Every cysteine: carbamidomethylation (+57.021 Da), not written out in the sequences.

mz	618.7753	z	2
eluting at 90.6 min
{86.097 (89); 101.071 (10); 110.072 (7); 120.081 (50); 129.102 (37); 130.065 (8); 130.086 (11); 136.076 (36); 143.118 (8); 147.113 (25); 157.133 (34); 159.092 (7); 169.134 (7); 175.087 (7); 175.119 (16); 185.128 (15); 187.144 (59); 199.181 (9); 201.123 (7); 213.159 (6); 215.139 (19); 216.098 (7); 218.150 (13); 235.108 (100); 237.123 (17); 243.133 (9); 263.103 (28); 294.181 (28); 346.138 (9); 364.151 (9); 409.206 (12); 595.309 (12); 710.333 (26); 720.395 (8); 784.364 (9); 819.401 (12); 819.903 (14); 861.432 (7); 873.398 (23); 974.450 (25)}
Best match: DFTYDSVDFK, near certain
Calculated monoisotopic mass: 1235.5346 Da | Precursor error: +1.1 ppm | Share of listed intensity explained: 51% | Bonds covered: 7 of 9 | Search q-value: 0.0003 | Protein match: Maltase-glucoamylase (MGAM, O43451) | Residues: 422-431 | Protein's organism: Homo sapiens | Precursor neutral mass: 1235.536 Da
Assignments:
{86.097 (89) [?]; 101.071 (10) [?]; 110.072 (7) [?]; 120.081 (50) [imm(F)]; 129.102 (37) [y1-H2O]; 130.065 (8) [?]; 130.086 (11) [y1-NH3]; 136.076 (36) [imm(Y)]; 143.118 (8) [?]; 147.113 (25) [y1]; 157.133 (34) [?]; 159.092 (7) [?]; 169.134 (7) [?]; 175.087 (7) [?]; 175.119 (16) [?]; 185.128 (15) [?]; 187.144 (59) [?]; 199.181 (9) [?]; 201.123 (7) [?]; 213.159 (6) [?]; 215.139 (19) [?]; 216.098 (7) [?]; 218.150 (13) [?]; 235.108 (100) [a2]; 237.123 (17) [?]; 243.133 (9) [?]; 263.103 (28) [b2]; 294.181 (28) [y2]; 346.138 (9) [b3-H2O]; 364.151 (9) [b3]; 409.206 (12) [y3]; 595.309 (12) [y5]; 710.333 (26) [y6]; 720.395 (8) [?]; 784.364 (9) [?]; 819.401 (12) [?]; 819.903 (14) [?]; 861.432 (7) [?]; 873.398 (23) [y7]; 974.450 (25) [y8]}

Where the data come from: The proteins were cleaved with trypsin.